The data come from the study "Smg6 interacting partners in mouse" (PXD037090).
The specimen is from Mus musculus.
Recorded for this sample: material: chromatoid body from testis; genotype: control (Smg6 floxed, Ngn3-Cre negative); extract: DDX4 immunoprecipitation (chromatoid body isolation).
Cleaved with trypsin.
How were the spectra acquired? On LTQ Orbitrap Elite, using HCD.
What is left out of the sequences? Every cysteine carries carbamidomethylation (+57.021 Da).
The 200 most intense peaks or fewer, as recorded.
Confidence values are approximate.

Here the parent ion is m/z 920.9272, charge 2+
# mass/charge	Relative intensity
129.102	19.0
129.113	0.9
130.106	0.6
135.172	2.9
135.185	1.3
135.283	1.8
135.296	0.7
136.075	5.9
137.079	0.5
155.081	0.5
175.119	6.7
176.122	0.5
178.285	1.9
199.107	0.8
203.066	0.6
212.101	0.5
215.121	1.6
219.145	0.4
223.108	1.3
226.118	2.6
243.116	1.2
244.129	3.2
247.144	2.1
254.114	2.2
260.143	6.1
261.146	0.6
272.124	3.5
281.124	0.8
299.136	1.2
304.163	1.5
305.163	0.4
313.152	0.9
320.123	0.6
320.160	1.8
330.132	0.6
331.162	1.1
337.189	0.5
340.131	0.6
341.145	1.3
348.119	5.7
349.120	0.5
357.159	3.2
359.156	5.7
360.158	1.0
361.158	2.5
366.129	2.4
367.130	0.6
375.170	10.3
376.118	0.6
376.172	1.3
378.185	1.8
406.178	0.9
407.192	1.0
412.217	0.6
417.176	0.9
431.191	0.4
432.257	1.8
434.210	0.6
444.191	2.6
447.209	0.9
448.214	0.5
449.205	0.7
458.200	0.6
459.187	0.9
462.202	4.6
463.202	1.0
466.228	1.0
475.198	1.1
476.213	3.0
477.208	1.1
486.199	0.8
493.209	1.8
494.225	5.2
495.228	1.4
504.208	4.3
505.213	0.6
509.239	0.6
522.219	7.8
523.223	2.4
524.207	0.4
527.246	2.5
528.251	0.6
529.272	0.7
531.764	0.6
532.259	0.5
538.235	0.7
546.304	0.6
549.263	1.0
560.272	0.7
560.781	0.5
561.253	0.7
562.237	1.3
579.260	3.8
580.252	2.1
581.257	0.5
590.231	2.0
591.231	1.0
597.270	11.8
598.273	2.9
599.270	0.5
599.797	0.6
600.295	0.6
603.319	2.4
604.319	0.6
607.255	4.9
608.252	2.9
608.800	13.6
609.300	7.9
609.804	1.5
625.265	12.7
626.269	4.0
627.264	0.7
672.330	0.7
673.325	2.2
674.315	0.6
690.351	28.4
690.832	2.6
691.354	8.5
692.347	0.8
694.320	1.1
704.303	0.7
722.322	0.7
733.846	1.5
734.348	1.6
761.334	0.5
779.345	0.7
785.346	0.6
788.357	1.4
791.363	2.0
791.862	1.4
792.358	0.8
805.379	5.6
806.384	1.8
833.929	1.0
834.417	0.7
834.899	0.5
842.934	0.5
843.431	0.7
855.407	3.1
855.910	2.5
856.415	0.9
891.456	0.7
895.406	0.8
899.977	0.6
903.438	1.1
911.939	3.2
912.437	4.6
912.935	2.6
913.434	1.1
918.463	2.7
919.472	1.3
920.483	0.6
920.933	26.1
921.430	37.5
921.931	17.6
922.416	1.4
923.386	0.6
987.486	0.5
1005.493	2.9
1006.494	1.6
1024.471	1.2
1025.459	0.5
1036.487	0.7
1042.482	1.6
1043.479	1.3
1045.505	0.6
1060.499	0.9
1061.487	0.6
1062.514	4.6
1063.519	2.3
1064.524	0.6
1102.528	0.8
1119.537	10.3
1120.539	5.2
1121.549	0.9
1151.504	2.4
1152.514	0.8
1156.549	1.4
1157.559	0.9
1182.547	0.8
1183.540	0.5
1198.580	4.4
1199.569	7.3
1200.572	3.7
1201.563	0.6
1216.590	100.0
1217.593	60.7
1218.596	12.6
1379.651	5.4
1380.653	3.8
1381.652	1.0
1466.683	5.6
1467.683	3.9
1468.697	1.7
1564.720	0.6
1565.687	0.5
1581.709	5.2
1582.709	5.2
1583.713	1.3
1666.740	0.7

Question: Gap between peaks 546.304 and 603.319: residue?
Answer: The interval measures 57.015 and matches glycine (G), residue mass 57.021.

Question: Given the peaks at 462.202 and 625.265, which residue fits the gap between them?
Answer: Here the gap is 163.063, a match for tyrosine (Y) with its residue mass of 163.063.

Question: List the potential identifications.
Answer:
1. MKDSYPGGSIDSGNKER (99%)

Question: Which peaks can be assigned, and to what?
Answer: R immonium = 129.113, Y immonium = 136.075, Y immonium M+1 = 137.079, internal PG = 155.081, y1 = 175.119, y1 M+1 = 176.122, internal DS = 203.066, internal PGG = 212.101, b2-NH3 = 243.116, internal KD = 244.129, b2 = 260.143, b2 M+1 = 261.146, internal PGGS = 299.136, y2 = 304.163, internal KDS-H2O = 313.152, internal KDS = 331.162, internal DSY-H2O = 348.119, internal DSY-H2O M+1 = 349.120, b3-H2O = 357.159, internal DSY = 366.129, internal DSY M+1 = 367.130, b3 = 375.170, b3 M+1 = 376.172, internal PGGSI = 412.217, y3 = 432.257, a4 = 434.210, b4-H2O = 444.191, b4 = 462.202, b4 M+1 = 463.202, internal KDSY = 494.225, internal KDSY M+1 = 495.228, internal PGGSID = 527.246, internal PGGSID M+1 = 528.251, y4-NH3 = 529.272, y10^2 = 531.764, y4 = 546.304, y11^2 = 560.272, a5 = 597.270, a5 M+1 = 598.273, y12-H2O^2 = 599.797, y12-H2O^2 M+1 = 600.295, y5 = 603.319, y5 M+1 = 604.319, b5-H2O = 607.255, y12^2 = 608.800, y12^2 M+1 = 609.300, y12^2 M+2 = 609.804, b5 = 625.265, b5 M+1 = 626.269, y6-NH3 = 673.325, y6 = 690.351, y6 M+1 = 691.354, a6 = 694.320, b6-H2O = 704.303, b6 = 722.322, y14^2 = 733.846, y14^2 M+1 = 734.348, b7-H2O = 761.334, b7 = 779.345, y7-NH3 = 788.357, y15^2 = 791.363, y15^2 M+1 = 791.862, y15^2 M+2 = 792.358, y7 = 805.379, y7 M+1 = 806.384, y16^2 = 855.407, y16^2 M+1 = 855.910, y16^2 M+2 = 856.415, y8 = 918.463, y8 M+1 = 919.472, y8 M+2 = 920.483, prec^2 = 920.933, prec^2 M+1 = 921.430, prec^2 M+2 = 921.931, b9 = 923.386, y9-H2O = 987.486, y9 = 1005.493, y9 M+1 = 1006.494, y10 = 1062.514, y10 M+1 = 1063.519, y10 M+2 = 1064.524, y11 = 1119.537, y11 M+1 = 1120.539, y11 M+2 = 1121.549, b11 = 1151.504, b11 M+1 = 1152.514, y12-H2O = 1198.580, y12-NH3 = 1199.569, y12-NH3 M+1 = 1200.572, y12 = 1216.590, y12 M+1 = 1217.593, y12 M+2 = 1218.596, y13 = 1379.651, y13 M+1 = 1380.653, y13 M+2 = 1381.652, y14 = 1466.683, y14 M+1 = 1467.683, y14 M+2 = 1468.697, y15 = 1581.709, y15 M+1 = 1582.709, y15 M+2 = 1583.713, b16 = 1666.740